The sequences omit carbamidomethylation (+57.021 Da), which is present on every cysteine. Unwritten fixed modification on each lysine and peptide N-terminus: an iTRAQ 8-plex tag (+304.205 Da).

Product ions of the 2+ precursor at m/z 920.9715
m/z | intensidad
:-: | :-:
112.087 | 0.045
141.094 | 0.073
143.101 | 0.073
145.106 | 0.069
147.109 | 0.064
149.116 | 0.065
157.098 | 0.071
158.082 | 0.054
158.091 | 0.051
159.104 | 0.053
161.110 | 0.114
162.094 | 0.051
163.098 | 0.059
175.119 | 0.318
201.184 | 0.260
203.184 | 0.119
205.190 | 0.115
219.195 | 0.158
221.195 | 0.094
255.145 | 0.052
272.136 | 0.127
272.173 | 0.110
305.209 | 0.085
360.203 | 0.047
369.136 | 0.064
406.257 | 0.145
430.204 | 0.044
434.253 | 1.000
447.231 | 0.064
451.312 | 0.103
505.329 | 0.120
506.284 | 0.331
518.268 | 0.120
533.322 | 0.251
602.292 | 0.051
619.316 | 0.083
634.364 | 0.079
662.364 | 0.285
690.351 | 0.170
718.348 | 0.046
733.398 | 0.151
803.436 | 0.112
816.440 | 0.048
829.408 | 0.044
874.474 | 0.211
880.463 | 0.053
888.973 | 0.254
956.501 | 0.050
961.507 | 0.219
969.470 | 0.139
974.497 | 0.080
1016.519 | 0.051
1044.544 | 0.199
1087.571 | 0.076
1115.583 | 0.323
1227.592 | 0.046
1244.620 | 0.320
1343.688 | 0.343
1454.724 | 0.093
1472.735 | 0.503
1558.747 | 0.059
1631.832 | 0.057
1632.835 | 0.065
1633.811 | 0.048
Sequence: EVEAM(ox)SAIATASANR
Chance of being right: 99%
Mods: oxidation on M5
Calculated monoisotopic mass: 1839.9303 Da
Error: -1.0 ppm
Explained intensity: 58%
Cleavages seen: 13 of 14
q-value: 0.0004
Protein's organism: Phaeodactylum tricornutum
Precursor neutral mass: 1839.928 Da
Order not fixed by the main ion series: A13-N14
Peak identities:
112.087 R-17 immonium
158.091 y1-17
175.119 y1
272.136 y2-17
360.203 y3
406.257 a1
430.204 y4-17
434.253 b1
447.231 y4
505.329 a2
518.268 y5
533.322 b2
602.292 y6-17
619.316 y6
662.364 b3
690.351 y7
733.398 b4
803.436 y8
816.440 b5-64
874.474 y9
888.973 precursor-64(2+)
961.507 y10
1044.544 y11-64
1115.583 y12-64
1244.620 y13-64
1343.688 y14-64

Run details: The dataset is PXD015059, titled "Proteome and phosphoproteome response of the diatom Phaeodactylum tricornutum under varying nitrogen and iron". The origin of the sample is Phaeodactylum tricornutum. Recorded for this sample: material: cells. For digestion, trypsin was used. For these measurements the instrument was LTQ Orbitrap Velos.